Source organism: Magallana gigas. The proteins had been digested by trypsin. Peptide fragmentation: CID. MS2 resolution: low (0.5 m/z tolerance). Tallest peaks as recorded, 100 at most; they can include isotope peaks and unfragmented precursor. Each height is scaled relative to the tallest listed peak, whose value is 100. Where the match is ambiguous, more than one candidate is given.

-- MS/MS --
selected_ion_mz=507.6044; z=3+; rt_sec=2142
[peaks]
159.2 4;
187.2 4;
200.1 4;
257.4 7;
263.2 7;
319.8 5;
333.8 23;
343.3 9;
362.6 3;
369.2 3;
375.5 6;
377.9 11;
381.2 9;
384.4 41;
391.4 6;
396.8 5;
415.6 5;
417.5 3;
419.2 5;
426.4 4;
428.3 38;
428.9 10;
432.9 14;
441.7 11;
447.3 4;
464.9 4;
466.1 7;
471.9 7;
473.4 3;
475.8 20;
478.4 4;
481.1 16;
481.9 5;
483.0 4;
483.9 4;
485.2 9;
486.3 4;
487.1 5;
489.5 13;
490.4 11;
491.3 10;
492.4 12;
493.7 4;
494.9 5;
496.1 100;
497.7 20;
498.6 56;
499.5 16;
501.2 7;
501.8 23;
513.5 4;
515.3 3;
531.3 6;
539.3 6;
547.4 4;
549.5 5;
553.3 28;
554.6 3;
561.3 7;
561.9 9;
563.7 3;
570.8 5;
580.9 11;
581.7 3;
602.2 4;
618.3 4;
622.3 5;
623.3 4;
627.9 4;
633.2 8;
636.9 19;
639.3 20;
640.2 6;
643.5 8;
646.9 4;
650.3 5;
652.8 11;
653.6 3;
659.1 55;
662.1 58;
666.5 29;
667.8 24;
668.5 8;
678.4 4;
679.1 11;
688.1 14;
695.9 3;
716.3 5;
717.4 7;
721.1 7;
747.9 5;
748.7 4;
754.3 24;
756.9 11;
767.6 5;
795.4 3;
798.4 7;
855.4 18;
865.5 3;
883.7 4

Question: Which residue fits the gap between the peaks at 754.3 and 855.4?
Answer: The gap comes to 101.1. The residue that fits is threonine (T), residue mass 101.0.

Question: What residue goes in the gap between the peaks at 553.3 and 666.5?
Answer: Observed difference: 113.2. Matching residue: leucine or isoleucine (L/I). Residue mass: 113.1.

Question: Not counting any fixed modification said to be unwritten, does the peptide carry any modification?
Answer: No, there is none to report.

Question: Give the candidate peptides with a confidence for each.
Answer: SVRPLLTDEEYAK (0.99)

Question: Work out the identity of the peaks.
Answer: 659.1 is y11-H2O²⁺ | 384.4 is b7²⁺ | 428.3 is y7²⁺ | 666.5 is b6 | 553.3 is b5 | 754.3 is y6 | 667.8 is y11²⁺ | 333.8 is b6²⁺ | 501.8 is prec-H2O³⁺ | 639.3 is y5 | 855.4 is y7 | 432.9 is b8-H2O²⁺ | 688.1 is b12²⁺ | 441.7 is b8²⁺ | 377.9 is y6²⁺ | 381.2 is y3 | 561.9 is b10-H2O²⁺ | 343.3 is b3 | 485.2 is y8²⁺ | 643.5 is b11-H2O²⁺ | 717.4 is y12²⁺ | 640.2 is y5+i | 159.2 is a2 | 187.2 is b2

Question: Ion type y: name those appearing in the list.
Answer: y3, y5, y6, y7, y8, y11 and y12.

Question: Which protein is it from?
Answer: Carnitine O-acetyltransferase (A0A8W8L6K9), residues 56 to 68; it is shared, with other genes numbering 3.

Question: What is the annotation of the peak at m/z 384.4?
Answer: The peak at m/z 384.4 is assigned to b7²⁺, which represents the first 7 residues (SVRPLLT), charge 2+.